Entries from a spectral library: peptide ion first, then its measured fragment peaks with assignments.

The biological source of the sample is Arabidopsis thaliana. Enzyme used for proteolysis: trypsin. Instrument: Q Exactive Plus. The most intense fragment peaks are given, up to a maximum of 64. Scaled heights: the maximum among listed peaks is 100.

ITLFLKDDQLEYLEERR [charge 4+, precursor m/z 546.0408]
101.0704	4	imm Q
103.0538	2	?
112.0858	1	imm R-NH3
120.0798	64	imm F
125.1062	4	?
129.1020	44	?
136.0749	11	imm Y
142.1220	28	?
143.1165	6	?
147.1113	4	?
152.1062	5	?
166.1126	8	y(2)²⁺
169.1323	4	?
171.1107	5	?
175.1184	16	y(1)
187.1417	100	a(2)
187.1560	2	?
187.1608	2	?
197.1264	19	b(2)-H2O
199.1605	1	?
199.1794	44	?
215.1361	54	b(2)
226.1171	1	?
227.1722	15	?
233.1639	52	internal LF-CO
242.1854	10	internal LK
261.1575	27	internal LF
276.1664	2	?
294.1809	4	?
310.2095	6	b(3)-H2O
331.2149	9	y(2)
362.2053	11	internal TLF
409.2027	2	?
416.7007	2	?
433.2253	5	y(6)²⁺
460.2595	4	y(3)
554.2877	4	y(8)²⁺
569.6265	2	y(13)³⁺
572.2664	5	y(4)-NH3
600.2917	4	?
609.8066	2	y(9)-NH3²⁺
618.3194	7	y(9)²⁺
618.6434	5	y(14)³⁺
618.9745	7	y(14)³⁺ isotope
637.3151	5	?
675.8340	10	y(10)²⁺
685.3500	3	y(5)-NH3
690.0199	2	y(16)³⁺
733.3441	20	y(11)²⁺
752.3345	8	?
788.8879	2	y(12)-NH3²⁺
789.3716	2	?
797.3875	23	y(12)²⁺
797.8992	26	?
848.4299	3	y(6)-NH3
850.4260	2	?
853.9434	20	y(13)²⁺
865.4214	37	?
867.4262	2	?
927.4716	15	y(14)²⁺
927.9501	10	?
961.4639	1	?
978.4844	2	?
2219.5366	1	?
Match confidence: 90%

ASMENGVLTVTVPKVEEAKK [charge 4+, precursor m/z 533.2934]
102.0553	11	imm E
104.0530	33	imm M
110.0711	12	?
120.0803	82	?
129.1026	100	y(1)-H2O
130.0864	29	y(1)-NH3
131.0815	19	a(2)
136.0757	42	?
143.0809	10	?
143.1181	12	?
147.1121	50	y(1)
159.0767	20	b(2)
159.0919	15	?
169.1332	8	?
171.1117	8	?
173.1274	86	?
175.1196	13	?
181.1326	9	?
183.1120	15	?
187.1081	10	?
187.1447	18	?
191.0842	10	?
191.1169	24	?
197.1272	17	?
201.1223	54	?
215.1392	20	?
219.1118	11	?
226.1536	16	?
233.0947	12	?
233.1650	9	?
242.1502	8	?
244.1644	14	?
261.0899	14	?
271.1390	11	internal NGV
282.1798	11	?
284.1610	19	internal TVT-H2O
302.1729	15	internal TVT
346.2437	9	y(3)
383.2256	8	?
397.2392	11	?
415.2545	8	internal LTVT
464.7730	56	y(8)²⁺
514.3116	9	y(9)²⁺
564.8373	29	y(10)²⁺
573.1959	14	b(6)-NH3
583.3090	8	internal PKVEE
590.2203	21	b(6)
614.3655	21	y(11)²⁺
620.8127	8	?
654.3489	16	internal PKVEEA
664.8923	34	y(12)²⁺
671.2782	8	b(7)-H2O
672.2682	11	b(7)-NH3
689.2845	13	b(7)
699.3380	11	?
703.4058	16	y(6)
712.4250	8	y(13)-H2O²⁺
721.4390	22	y(13)²⁺
782.4435	15	?
797.3711	13	?
846.3743	15	?
928.5468	81	y(8)
1027.6198	8	y(9)
1128.6582	15	y(10)
Match confidence: 99%

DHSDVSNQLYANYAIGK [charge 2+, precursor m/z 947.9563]
110.0710	7	imm H
129.1025	21	y(1)-H2O
130.0864	5	y(1)-NH3
136.0756	21	imm Y
138.0544	7	?
147.1124	12	y(1)
175.1194	6	?
186.1236	9	y(2)-H2O
204.0848	6	?
204.1347	42	y(2)
225.0957	13	a(2)
235.0815	2	b(2)-H2O
235.1055	2	internal YA
236.0654	11	?
253.0913	78	b(2)
272.1728	18	?
317.2163	20	y(3)
322.1164	6	b(3)-H2O
340.1237	14	b(3)
349.1540	10	?
372.2110	2	?
388.2545	17	y(4)
398.2112	7	?
437.1374	6	b(4)-H2O
455.1530	25	b(4)
484.2189	2	?
526.2246	11	a(5)
527.2592	3	?
536.2145	3	b(5)-H2O
551.3196	6	y(5)
554.2188	21	b(5)
557.3237	2	?
608.2418	3	?
609.2534	7	?
623.2409	5	b(6)-H2O
641.2592	6	b(6)
665.3621	8	y(6)
666.3563	6	?
705.3005	36	?
706.2971	100	?
708.3123	6	?
736.3953	13	y(7)
866.3175	2	b(8)-NH3
883.3462	13	b(8)
899.4547	12	y(8)
929.4322	3	?
930.4274	6	?
939.4300	3	precursor-NH3²⁺
996.4376	13	b(9)
1012.5391	6	y(9)
1159.4875	7	b(10)
1230.5306	5	b(11)
1231.5549	6	?
1254.6272	5	y(11)
1255.6395	5	y(11) isotope
1341.6957	14	y(12)
1342.6711	10	?
1345.5807	2	?
1440.7579	3	y(13)
1555.7911	2	y(14)
1556.7229	2	?
1578.6843	3	b(14)
1642.8289	10	y(15)
1691.7531	5	b(15)
Match confidence: 99%